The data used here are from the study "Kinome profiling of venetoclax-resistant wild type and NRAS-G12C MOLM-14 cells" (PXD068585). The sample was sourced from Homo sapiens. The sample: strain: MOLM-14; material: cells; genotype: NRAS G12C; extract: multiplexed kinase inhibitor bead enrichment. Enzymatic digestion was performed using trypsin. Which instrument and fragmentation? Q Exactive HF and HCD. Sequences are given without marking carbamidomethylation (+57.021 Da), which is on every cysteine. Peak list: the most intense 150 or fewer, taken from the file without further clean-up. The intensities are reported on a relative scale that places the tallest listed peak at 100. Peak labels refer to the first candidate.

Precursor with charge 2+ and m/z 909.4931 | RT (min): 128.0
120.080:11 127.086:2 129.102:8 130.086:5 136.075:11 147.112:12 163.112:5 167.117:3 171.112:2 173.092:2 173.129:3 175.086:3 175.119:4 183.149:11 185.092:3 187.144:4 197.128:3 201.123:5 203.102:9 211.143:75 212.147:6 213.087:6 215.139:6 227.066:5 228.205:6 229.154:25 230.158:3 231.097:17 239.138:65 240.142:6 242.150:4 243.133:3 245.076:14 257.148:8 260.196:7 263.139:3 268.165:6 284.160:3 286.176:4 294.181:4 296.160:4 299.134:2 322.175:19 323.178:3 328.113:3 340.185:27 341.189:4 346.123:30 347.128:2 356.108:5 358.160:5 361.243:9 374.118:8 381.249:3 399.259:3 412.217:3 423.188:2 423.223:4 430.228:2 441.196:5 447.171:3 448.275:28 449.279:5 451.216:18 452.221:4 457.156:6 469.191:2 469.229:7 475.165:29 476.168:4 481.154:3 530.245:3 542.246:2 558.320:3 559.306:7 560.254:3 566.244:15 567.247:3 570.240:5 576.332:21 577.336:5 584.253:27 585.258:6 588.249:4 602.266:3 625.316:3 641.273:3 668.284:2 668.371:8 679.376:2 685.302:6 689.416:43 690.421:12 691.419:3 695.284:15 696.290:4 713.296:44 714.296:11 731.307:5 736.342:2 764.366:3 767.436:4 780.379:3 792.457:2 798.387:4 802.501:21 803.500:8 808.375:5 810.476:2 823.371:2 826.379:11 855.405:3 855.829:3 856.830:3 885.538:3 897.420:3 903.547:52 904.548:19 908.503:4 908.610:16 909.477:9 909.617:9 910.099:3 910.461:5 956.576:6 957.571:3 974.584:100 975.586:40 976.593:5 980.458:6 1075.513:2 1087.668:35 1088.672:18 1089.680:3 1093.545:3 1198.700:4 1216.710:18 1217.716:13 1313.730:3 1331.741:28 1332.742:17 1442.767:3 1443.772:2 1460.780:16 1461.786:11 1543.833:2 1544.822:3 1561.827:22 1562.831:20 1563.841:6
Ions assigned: 147.11 -> y1 +K, 260.20 -> y2 +L, 361.24 -> y3 +T, 448.28 -> y4 +S, 576.33 -> y5 +Q, 689.42 -> y6 +L, 802.50 -> y7 +I, 903.55 -> y8 +T, 974.58 -> y9 +A, 1087.67 -> y10 +I, 1216.71 -> y11 +E, 1331.74 -> y12 +D, 1460.78 -> y13 +E, 1561.83 -> y14 +T, 257.15 -> b2 +[+42.0106]-TL, 602.27 -> b5 +TED, 731.31 -> b6 +E, 129.10 -> y1-H2O, 130.09 -> y1-NH3, 558.32 -> y5-H2O, 559.31 -> y5-NH3, 885.54 -> y8-H2O, 956.58 -> y9-H2O, 1198.70 -> y11-H2O, 1313.73 -> y12-H2O, 1442.77 -> y13-H2O, 239.14 -> b2-H2O, 340.19 -> b3-H2O, 469.23 -> b4-H2O, 584.25 -> b5-H2O, 713.30 -> b6-H2O, 826.38 -> b7-H2O, 897.42 -> b8-H2O, 229.15 -> a2, 173.09 -> AT internal, 187.14 -> LT-CO internal, 197.13 -> LT-H2O internal, 203.10 -> TE-CO internal, 213.09 -> TE-H2O internal, 215.14 -> LT internal, 227.07 -> ED-H2O internal, 231.10 -> TE internal, 242.15 -> LQ internal, 243.13 -> EI internal, 245.08 -> ED internal, 268.17 -> IAT-H2O internal, 286.18 -> IAT internal, 328.11 -> TED-H2O internal, 346.12 -> TED internal, 356.11 -> EDE-H2O internal, 358.16 -> DEI internal, 374.12 -> EDE internal, 399.26 -> IATI internal, 430.23 -> LQST internal, 475.17 -> TEDE internal, 230.16 -> a2 M+1, 240.14 -> b2-H2O M+1, 341.19 -> b3-H2O M+1, 347.13 -> TED internal M+1, 449.28 -> y4 M+1, 476.17 -> TEDE internal M+1, 577.34 -> y5 M+1, 585.26 -> b5-H2O M+1, 690.42 -> y6 M+1, 691.42 -> y6 M+2, 714.30 -> b6-H2O M+1, 803.50 -> y7 M+1, 904.55 -> y8 M+1, 957.57 -> y9-H2O M+1, 975.59 -> y9 M+1, 976.59 -> y9 M+2, 1088.67 -> y10 M+1, 1089.68 -> y10 M+2, 1217.72 -> y11 M+1, 1332.74 -> y12 M+1, 1443.77 -> y13-H2O M+1, 1461.79 -> y13 M+1, 1562.83 -> y14 M+1, 1563.84 -> y14 M+2
Candidate: [+42.0106]-TLTEDEIATILQSTLK [0.85]
Mods: acetylation on the N-terminus; Formula: C79H136N18O30; Error: +2.6 ppm; Intensity explained: 72%; Protein: Serine/threonine-protein kinase 4 (STK4, Q13043); Position in protein: 120-135; Taxon: Homo sapiens